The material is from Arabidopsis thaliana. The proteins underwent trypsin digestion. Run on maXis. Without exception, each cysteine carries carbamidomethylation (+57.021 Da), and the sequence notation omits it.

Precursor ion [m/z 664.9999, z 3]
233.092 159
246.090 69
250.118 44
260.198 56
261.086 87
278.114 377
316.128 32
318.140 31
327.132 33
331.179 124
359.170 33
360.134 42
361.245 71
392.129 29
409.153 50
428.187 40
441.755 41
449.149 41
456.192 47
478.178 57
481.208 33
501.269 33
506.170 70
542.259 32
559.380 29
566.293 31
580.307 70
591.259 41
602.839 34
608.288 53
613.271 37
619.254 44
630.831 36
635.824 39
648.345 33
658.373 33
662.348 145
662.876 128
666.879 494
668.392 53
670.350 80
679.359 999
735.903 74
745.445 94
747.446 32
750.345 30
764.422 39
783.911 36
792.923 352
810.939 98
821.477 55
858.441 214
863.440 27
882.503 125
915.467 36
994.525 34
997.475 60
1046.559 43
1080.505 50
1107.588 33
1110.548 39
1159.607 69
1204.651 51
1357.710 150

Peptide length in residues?
Number of residues: 18.

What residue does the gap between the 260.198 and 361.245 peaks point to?
The gap amounts to 101.047; the matching residue is threonine (T) at residue mass 101.048.

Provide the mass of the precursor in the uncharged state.
In daltons, 1991.978, from (m/z − 1.00728) × 3.

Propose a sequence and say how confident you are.
YNMGGIPTNYHGEVVTIK
Assignment confidence: high
Other contenders: -

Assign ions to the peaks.
260.198 is y_2 | 361.245 is y_3 | 559.380 is y_5 | 745.445 is y_7 | 882.503 is y_8 | 441.755 is y_8++ | 1159.607 is y_10 | 580.307 is y_10++ | 630.831 is y_11++ | 1357.710 is y_12 | 679.359 is y_12++ | 735.903 is y_13++ | 792.923 is y_15++ | 858.441 is y_16++ | 915.467 is y_17++ | 278.114 is b_2 | 409.153 is b_3 | 670.350 is y_12-H2O++ | 783.911 is y_15-H2O++ | 261.086 is b_2-NH3 | 392.129 is b_3-NH3 | 449.149 is b_4-NH3 | 506.170 is b_5-NH3 | 619.254 is b_6-NH3 | 250.118 is a_2 | 246.090 is internal-NM | 360.134 is internal-NMGG | 613.271 is internal-PTNYH

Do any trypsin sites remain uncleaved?
No.

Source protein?
Succinate dehydrogenase [ubiquinone] flavoprotein subunit 1, mitochondrial (SDH1-1, O82663), residues 397 to 414.